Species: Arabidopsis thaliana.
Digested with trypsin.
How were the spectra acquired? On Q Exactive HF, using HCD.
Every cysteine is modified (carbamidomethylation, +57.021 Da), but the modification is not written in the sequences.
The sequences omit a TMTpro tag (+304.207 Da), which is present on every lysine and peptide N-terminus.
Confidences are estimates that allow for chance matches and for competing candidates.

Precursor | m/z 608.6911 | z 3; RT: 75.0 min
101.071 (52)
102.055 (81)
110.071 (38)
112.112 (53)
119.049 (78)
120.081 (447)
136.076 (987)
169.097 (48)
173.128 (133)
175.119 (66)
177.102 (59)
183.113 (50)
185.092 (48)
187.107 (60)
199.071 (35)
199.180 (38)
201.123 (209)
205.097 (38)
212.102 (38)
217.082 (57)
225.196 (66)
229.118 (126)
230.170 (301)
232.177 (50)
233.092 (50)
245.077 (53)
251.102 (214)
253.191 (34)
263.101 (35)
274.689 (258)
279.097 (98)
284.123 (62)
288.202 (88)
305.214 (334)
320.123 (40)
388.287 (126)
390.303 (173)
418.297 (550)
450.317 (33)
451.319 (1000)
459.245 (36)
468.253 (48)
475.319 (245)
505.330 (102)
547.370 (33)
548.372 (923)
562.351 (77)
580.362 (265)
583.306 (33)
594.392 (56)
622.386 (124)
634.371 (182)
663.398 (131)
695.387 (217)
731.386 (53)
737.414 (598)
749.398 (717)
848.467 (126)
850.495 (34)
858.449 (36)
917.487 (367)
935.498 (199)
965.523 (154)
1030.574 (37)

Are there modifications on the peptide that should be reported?
Nope.

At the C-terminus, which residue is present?
Lysine, symbol K.

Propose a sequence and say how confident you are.
LSEDVSLLDPK (prob. 0.99)

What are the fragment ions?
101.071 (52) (n/a)
102.055 (81) (imm E)
110.071 (38) (n/a)
112.112 (53) (n/a)
119.049 (78) (n/a)
120.081 (447) (n/a)
136.076 (987) (n/a)
169.097 (48) (int VS-H2O)
173.128 (133) (int SL-CO)
175.119 (66) (n/a)
177.102 (59) (n/a)
183.113 (50) (int SL-H2O)
185.092 (48) (n/a)
187.107 (60) (int VS)
199.071 (35) (int SE-H2O)
199.180 (38) (n/a)
201.123 (209) (int SL)
205.097 (38) (n/a)
212.102 (38) (n/a)
217.082 (57) (int SE)
225.196 (66) (n/a)
229.118 (126) (int LD)
230.170 (301) (n/a)
232.177 (50) (n/a)
233.092 (50) (n/a)
245.077 (53) (int ED)
251.102 (214) (n/a)
253.191 (34) (n/a)
263.101 (35) (n/a)
274.689 (258) (y2++)
279.097 (98) (n/a)
284.123 (62) (n/a)
288.202 (88) (n/a)
305.214 (334) (whole tag)
320.123 (40) (n/a)
388.287 (126) (n/a)
390.303 (173) (a1+)
418.297 (550) (b1+)
450.317 (33) (n/a)
451.319 (1000) (y1+)
459.245 (36) (n/a)
468.253 (48) (n/a)
475.319 (245) (n/a)
505.330 (102) (b2+)
547.370 (33) (n/a)
548.372 (923) (y2+)
562.351 (77) (n/a)
580.362 (265) (n/a)
583.306 (33) (n/a)
594.392 (56) (n/a)
622.386 (124) (n/a)
634.371 (182) (b3+)
663.398 (131) (y3+)
695.387 (217) (n/a)
731.386 (53) (b4-H2O+)
737.414 (598) (n/a)
749.398 (717) (b4+)
848.467 (126) (b5+)
850.495 (34) (n/a)
858.449 (36) (n/a)
917.487 (367) (b6-H2O+)
935.498 (199) (b6+)
965.523 (154) (n/a)
1030.574 (37) (b7-H2O+)

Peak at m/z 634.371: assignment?
The identity of the m/z 634.371 peak is b3+: the first 3 residues (LSE), charge 1+.

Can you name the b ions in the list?
b1, b2, b3, b4, b5 and b6.

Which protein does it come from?
YTH domain-containing protein ECT3 (ECT3, F4K1Z0), residues 237 to 247; number of other genes with the same peptide: 4.